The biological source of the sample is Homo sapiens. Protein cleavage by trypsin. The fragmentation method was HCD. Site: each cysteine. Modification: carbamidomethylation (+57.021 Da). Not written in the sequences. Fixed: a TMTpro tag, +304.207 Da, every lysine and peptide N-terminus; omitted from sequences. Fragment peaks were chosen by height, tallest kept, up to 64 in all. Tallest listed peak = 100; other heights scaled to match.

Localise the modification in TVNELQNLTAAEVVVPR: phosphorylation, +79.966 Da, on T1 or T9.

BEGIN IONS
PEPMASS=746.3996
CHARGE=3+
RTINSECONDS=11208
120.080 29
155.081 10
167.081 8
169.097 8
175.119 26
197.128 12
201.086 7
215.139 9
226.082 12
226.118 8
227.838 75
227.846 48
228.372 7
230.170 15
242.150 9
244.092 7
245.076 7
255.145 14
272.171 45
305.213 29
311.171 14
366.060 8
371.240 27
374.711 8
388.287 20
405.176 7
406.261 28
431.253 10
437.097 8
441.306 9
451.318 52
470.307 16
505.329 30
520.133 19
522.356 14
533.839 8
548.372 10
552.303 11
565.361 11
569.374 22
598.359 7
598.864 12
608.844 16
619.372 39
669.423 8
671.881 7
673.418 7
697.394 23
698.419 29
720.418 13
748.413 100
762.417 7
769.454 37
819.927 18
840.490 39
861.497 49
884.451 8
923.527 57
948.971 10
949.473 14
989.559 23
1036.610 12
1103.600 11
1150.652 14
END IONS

T9 is the modified position, so the peptide reads TVNELQNLT[Phospho]AAEVVVPR. There is a fit between b3 at 619.372, b4 at 748.413 and b5 at 861.497 and T9, and none between b3 at 619.372, b4 at 748.413 and b5 at 861.497 and T1.

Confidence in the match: 99%
Interpreted peaks: 175.119 [y1], 197.128 [VP internal], 201.086 [AE internal], 226.082 [NE-H2O internal], 242.150 [LQ internal], 244.092 [NE internal], 255.145 [y2-NH3], 272.171 [y2], 305.213 [whole tag], 371.240 [y3], 406.261 [b1], 470.307 [y4], 505.329 [b2], 569.374 [y5], 619.372 [b3], 698.419 [y6], 720.418 [a4], 748.413 [b4], 769.454 [y7], 840.490 [y8], 861.497 [b5], 923.527 [y9-H3PO4], 989.559 [b6], 1036.610 [y10-H3PO4], 1103.600 [b7], 1150.652 [y11-H3PO4]